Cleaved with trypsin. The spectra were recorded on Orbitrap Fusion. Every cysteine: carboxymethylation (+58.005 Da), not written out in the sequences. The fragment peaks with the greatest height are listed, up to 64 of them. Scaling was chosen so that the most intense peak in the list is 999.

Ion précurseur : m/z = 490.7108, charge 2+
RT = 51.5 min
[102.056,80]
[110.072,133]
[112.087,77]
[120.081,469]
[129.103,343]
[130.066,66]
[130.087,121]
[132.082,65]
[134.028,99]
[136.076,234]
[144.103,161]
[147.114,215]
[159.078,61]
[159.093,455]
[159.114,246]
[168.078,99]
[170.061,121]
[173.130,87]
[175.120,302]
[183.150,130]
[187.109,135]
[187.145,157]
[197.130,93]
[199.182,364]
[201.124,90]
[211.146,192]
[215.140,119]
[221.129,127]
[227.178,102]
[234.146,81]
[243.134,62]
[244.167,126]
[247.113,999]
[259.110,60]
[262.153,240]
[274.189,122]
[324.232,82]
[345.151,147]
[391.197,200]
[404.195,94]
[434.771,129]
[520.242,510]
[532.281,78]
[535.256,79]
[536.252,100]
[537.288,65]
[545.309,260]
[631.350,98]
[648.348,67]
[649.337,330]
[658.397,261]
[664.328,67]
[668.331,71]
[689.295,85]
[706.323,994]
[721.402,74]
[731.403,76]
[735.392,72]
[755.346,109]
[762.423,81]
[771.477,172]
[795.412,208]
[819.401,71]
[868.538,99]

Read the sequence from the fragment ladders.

The 2+ precursor at m/z 490.7108 corresponds to a neutral mass of 979.407 Da.

Starting from water plus a proton (19.018), the y series reads from the C-terminus:
y1 175.120: +156.102 = R
y2 262.153: +87.033 = S
y3 391.197: +129.044 = E
y4 520.242: +129.045 = E
y5 706.323: +186.081 = W
y6 819.401: +113.078 = L/I
Between the last y ion and the whole peptide (MH+): 161.01 = C(+58.01)

The matched peptide reads CLWEESR and has a calculated mass of 979.407 Da. Caveat: nothing in these steps tells L from I.

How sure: 99%
Fragment annotation: 102.056 [imm. E]; 112.087 [imm. R-17]; 134.028 [a1]; 159.093 [imm. W]; 175.120 [y1]; 247.113 [a2]; 262.153 [y2]; 345.151 [y5-17^2]; 391.197 [y3]; 520.242 [y4]; 689.295 [y5-17]; 706.323 [y5]; 819.401 [y6]